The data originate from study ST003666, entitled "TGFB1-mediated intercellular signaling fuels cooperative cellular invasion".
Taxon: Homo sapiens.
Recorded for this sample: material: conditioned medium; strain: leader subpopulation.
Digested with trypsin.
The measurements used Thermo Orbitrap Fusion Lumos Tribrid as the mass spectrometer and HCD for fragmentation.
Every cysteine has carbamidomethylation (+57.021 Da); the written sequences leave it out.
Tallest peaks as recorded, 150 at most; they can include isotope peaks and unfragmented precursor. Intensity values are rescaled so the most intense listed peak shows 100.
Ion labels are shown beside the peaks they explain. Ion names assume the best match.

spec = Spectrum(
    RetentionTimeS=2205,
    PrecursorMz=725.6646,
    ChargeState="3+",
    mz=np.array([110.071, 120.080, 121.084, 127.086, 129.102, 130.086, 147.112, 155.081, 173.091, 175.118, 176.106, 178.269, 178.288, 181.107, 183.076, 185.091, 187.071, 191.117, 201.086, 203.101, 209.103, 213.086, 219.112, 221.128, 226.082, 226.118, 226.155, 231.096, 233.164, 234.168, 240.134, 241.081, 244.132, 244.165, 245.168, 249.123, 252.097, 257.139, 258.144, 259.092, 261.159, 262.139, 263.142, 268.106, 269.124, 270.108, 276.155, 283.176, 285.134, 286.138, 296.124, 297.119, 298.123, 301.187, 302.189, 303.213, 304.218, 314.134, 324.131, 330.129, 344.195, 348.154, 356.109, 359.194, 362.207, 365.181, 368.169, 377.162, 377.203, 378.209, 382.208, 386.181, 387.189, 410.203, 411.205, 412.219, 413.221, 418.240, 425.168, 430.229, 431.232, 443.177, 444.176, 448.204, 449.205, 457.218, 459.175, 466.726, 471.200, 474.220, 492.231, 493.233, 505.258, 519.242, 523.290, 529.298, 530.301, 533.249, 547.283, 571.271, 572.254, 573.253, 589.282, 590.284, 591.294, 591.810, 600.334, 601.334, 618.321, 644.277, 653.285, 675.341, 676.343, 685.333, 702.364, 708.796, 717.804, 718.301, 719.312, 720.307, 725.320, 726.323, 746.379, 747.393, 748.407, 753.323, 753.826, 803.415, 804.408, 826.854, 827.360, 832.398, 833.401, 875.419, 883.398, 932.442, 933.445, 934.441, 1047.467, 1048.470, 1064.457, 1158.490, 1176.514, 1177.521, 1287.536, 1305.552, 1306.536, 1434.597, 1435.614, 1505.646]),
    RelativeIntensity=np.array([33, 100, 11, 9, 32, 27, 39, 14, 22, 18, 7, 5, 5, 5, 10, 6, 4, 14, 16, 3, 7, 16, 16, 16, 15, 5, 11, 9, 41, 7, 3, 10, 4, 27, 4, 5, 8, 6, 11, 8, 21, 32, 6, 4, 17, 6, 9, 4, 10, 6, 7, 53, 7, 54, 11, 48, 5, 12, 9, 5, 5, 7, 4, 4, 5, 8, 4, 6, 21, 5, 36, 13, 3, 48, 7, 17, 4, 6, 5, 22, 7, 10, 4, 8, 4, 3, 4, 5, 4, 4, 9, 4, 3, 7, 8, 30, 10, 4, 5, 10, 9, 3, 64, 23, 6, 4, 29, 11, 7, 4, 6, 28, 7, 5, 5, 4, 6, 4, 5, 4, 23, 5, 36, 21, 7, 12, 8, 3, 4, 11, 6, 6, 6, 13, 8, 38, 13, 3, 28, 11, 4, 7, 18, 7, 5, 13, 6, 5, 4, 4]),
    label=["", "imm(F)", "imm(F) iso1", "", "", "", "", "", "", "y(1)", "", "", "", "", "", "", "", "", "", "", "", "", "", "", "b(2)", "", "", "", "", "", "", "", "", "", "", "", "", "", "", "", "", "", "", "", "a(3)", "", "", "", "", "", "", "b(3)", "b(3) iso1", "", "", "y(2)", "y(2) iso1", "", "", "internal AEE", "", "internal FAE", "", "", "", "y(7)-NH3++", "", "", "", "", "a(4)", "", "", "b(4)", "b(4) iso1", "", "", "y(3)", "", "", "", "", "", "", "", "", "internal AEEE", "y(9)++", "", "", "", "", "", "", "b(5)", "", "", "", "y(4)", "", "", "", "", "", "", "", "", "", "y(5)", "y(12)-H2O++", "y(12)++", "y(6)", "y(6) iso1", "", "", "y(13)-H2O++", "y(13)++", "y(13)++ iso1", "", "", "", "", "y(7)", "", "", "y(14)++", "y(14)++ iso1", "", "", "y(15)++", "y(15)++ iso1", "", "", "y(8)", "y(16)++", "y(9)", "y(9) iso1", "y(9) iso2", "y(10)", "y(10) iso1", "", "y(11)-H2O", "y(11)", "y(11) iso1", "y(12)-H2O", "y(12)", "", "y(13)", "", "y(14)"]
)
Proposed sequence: (pyro)-QNALLFAEEEDGEAGAEDKR
Assignment confidence: 99%
Mods: cyclisation to pyroglutamate on the N-terminus; Elemental formula: C91H139N25O37; Theoretical neutral mass: 2173.9764 Da; Matched intensity: 39%; Bond coverage: 18 of 19; Protein match: Neurosecretory protein VGF (VGF, O15240); Residues the ladder does not order: Q1-N2